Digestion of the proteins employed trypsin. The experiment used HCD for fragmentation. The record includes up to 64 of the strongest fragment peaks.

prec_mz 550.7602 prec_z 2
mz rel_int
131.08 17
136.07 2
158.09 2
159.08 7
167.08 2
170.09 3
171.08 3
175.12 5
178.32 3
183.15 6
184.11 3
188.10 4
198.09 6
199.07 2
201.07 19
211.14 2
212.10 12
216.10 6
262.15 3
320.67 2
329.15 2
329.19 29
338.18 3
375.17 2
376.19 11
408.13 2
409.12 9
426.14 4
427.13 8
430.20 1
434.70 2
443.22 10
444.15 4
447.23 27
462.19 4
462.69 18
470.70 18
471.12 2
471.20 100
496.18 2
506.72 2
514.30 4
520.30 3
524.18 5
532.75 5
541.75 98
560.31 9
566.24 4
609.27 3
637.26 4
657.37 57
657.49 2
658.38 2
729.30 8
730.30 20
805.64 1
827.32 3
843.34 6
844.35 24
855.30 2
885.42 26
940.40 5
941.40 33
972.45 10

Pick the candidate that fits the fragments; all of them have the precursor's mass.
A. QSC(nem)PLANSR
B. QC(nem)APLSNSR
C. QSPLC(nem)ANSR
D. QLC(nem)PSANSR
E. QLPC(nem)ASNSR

A: QSC(nem)PLANSR.

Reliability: firm
Explained peaks: 175.12: y1, 262.15: y2, 376.19: y3, 447.23: y4, 560.31: y5, 657.37: y6, 329.19: y6++, 885.42: y7, 443.22: y7++, 972.45: y8, 216.10: b2, 444.15: b3, 158.09: y1-NH3, 430.20: y4-NH3, 320.67: y6-NH3++, 434.70: y7-NH3++, 198.09: b2-H2O, 199.07: b2-NH3, 426.14: b3-H2O, 427.13: b3-NH3, 524.18: b4-NH3, 637.26: b5-NH3, 188.10: a2, 541.75: precursor-H2O++, 183.15: internal PL-CO, 211.14: internal PL